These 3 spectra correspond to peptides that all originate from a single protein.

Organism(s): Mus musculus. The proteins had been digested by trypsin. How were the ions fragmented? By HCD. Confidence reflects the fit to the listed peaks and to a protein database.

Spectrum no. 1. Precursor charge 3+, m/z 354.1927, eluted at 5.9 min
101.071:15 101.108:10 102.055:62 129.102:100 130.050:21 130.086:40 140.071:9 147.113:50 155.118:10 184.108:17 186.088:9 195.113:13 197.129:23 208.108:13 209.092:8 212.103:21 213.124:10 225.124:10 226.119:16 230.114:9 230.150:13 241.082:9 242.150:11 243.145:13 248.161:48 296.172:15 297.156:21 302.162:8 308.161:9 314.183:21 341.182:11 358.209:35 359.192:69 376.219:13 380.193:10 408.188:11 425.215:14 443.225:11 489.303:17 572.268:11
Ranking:
  KNAEELQTK [near certain, 99%]
Assigned peaks: 101.071: immonium Q, 101.108: a1, 102.055: immonium E, 129.102: y1-H2O, 130.086: y1-NH3, 147.113: y1, 186.088: internal NA, 212.103: internal QT-H2O, 226.119: b2-NH3, 230.114: internal QT, 230.150: y2-H2O, 242.150: internal LQ, 243.145: b2, 248.161: y2, 296.172: b3-H2O, 297.156: b3-NH3, 314.183: b3, 358.209: y3-H2O, 359.192: y3-NH3, 376.219: y3, 425.215: b4-H2O, 443.225: b4, 489.303: y4, 572.268: b5

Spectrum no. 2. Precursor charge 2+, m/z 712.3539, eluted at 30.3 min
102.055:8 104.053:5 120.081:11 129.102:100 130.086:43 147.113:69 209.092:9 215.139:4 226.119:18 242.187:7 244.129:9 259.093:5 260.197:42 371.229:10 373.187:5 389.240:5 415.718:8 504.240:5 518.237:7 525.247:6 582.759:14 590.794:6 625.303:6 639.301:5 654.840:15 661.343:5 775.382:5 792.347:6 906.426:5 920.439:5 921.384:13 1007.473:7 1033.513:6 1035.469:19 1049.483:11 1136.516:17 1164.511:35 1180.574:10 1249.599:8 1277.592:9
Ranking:
  DKFNRNMEELK [near certain, 99%]
Assigned peaks: 102.055: immonium E, 104.053: immonium M, 120.081: immonium F, 129.102: y1-H2O, 130.086: y1-NH3, 147.113: y1, 226.119: b2-H2O, 242.187: y2-H2O, 244.129: b2, 259.093: internal EE, 260.197: y2, 371.229: y3-H2O, 373.187: b3-H2O, 389.240: y3, 518.237: b8 2+, 582.759: b9 2+, 590.794: y9 2+, 639.301: b10 2+, 654.840: y10 2+, 661.343: b5, 775.382: b6, 906.426: b7, 1007.473: a8, 1033.513: y8, 1035.469: b8, 1136.516: a9, 1164.511: b9, 1180.574: y9, 1249.599: a10, 1277.592: b10

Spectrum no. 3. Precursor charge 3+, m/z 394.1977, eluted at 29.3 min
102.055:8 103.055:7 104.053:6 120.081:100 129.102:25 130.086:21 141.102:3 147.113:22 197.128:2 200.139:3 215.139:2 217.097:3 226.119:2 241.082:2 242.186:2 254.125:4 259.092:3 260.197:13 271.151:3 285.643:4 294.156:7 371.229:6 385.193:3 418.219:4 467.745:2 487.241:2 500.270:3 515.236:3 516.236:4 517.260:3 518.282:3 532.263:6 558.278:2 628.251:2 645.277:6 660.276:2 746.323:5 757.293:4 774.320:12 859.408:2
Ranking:
  FNRNMEELK [near certain, 99%]
Assigned peaks: 102.055: immonium E, 104.053: immonium M, 120.081: immonium F, 129.102: y1-H2O, 130.086: y1-NH3, 147.113: y1, 241.082: internal EE-H2O, 242.186: y2-H2O, 259.092: internal EE, 260.197: y2, 271.151: internal NR, 371.229: y3-H2O, 385.193: internal NRN, 418.219: b3, 500.270: y4-H2O, 515.236: b4-NH3, 516.236: internal NRNM, 517.260: y8 2+, 518.282: y4, 532.263: b4

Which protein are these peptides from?
Apolipoprotein A-IV (Apoa4, P06728).

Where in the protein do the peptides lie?
DKFNRNMEELK (188-198), FNRNMEELK (190-198), KNAEELQTK (247-255).

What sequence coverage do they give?
Residue count: 20 covered of 395 total (5%).